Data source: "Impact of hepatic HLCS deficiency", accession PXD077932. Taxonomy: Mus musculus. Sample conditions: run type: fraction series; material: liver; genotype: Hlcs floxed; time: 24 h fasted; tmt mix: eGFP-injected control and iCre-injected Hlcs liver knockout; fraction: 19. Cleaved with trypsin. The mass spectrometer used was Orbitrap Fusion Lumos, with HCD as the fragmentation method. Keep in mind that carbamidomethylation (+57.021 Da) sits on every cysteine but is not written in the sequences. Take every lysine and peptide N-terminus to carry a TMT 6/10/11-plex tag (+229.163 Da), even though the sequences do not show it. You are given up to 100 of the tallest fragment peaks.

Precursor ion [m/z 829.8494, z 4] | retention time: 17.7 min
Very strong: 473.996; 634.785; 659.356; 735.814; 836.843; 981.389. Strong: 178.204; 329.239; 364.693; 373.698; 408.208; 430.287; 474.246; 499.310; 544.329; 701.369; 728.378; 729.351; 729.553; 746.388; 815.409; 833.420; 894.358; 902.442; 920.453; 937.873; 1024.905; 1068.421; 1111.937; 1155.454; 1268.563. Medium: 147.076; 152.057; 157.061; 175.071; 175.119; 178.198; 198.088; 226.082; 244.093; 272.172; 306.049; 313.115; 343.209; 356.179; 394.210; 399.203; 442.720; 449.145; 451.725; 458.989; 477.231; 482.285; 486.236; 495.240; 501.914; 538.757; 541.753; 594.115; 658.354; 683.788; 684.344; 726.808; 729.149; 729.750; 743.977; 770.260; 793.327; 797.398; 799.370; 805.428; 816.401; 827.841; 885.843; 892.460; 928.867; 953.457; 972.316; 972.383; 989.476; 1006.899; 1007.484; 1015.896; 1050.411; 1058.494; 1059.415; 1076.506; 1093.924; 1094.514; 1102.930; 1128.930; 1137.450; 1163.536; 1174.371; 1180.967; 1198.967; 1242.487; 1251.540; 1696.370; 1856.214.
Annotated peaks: 175.12 [y1], 272.17 [y2], 343.21 [y3], 499.31 [y4], 701.37 [y6], 816.40 [y7], 953.46 [y8], 477.23 [y8²⁺], 541.75 [y9²⁺], 634.79 [y11²⁺], 735.81 [y13²⁺], 793.33 [y14²⁺], 836.84 [y15²⁺], 894.36 [y16²⁺], 937.87 [y17²⁺], 981.39 [y18²⁺], 1024.91 [y19²⁺], 1068.42 [y20²⁺], 1111.94 [y21²⁺], 1155.45 [y22²⁺], 1198.97 [y23²⁺], 1242.49 [y24²⁺], 329.24 [b1], 430.29 [b2], 544.33 [b3], 659.36 [b4], 746.39 [b5], 833.42 [b6], 920.45 [b7], 1007.48 [b8], 1094.51 [b9], 482.29 [y4-NH3], 684.34 [y6-NH3], 799.37 [y7-NH3], 683.79 [y12-NH3²⁺], 726.81 [y13-H2O²⁺], 827.84 [y15-H2O²⁺], 885.84 [y16-NH3²⁺], 928.87 [y17-H2O²⁺], 972.38 [y18-H2O²⁺], 1015.90 [y19-H2O²⁺], 1059.42 [y20-H2O²⁺], 1102.93 [y21-H2O²⁺], 728.38 [b5-H2O], 815.41 [b6-H2O], 902.44 [b7-H2O], 989.48 [b8-H2O], 1076.51 [b9-H2O], 1163.54 [b10-H2O], 805.43 [a6], 892.46 [a7], 147.08 [int(SS-CO)], 157.06 [int(SS-H2O)], 175.07 [int(SS)]
Top hit: VTNDSSSSSSSSSSDSDSDGEEHDSDRAPR
Match probability: 99%
Alternatives: nothing close
Molecular formula: C122[13C]4H199N40[15N]O64
Calculated mass: 3315.3682 Da
Precursor mass error: +0.1 ppm
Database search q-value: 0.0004
Protein match: NADH:ubiquinone oxidoreductase core subunit V3 (Ndufv3, Q3U422)
Protein's organism: Mus musculus
Neutral mass: 3315.368 Da
Order not shown by the fragments: S18-D19, G20-E21, S25-D26